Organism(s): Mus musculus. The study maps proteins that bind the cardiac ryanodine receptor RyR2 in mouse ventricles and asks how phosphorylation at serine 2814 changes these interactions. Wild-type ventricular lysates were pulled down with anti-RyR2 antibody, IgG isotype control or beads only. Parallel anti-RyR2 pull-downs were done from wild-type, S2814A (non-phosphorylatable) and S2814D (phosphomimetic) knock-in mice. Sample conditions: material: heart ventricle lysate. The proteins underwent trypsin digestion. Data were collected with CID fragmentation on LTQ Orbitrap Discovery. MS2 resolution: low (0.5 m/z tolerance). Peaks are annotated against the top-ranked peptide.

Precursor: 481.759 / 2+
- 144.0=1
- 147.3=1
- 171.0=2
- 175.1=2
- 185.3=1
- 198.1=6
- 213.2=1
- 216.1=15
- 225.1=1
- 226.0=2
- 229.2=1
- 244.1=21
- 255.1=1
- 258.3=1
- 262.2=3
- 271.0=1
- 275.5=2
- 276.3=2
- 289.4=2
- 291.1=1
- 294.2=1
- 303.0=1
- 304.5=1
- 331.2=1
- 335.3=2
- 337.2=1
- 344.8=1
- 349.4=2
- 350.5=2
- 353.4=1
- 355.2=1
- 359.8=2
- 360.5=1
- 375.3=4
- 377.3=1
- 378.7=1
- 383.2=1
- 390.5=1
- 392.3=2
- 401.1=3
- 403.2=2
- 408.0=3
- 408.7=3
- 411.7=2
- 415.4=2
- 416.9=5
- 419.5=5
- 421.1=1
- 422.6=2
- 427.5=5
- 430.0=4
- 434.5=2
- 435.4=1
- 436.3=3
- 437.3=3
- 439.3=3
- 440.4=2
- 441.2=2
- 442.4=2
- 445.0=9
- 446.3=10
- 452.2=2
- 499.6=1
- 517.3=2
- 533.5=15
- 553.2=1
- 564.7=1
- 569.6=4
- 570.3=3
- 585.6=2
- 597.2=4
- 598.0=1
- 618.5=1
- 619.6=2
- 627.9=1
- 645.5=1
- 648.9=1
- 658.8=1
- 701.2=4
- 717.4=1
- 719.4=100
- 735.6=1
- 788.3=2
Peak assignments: 262.2 is y2; 375.3 is y3; 446.3 is y4; 533.5 is y5; 719.4 is y6; 244.1 is b2; 517.3 is b4; 788.3 is b7; 216.1 is a2
Proposed sequence: [Carbamidomethyl]-SVWSALSR [medium]
Observed mass: 961.503 Da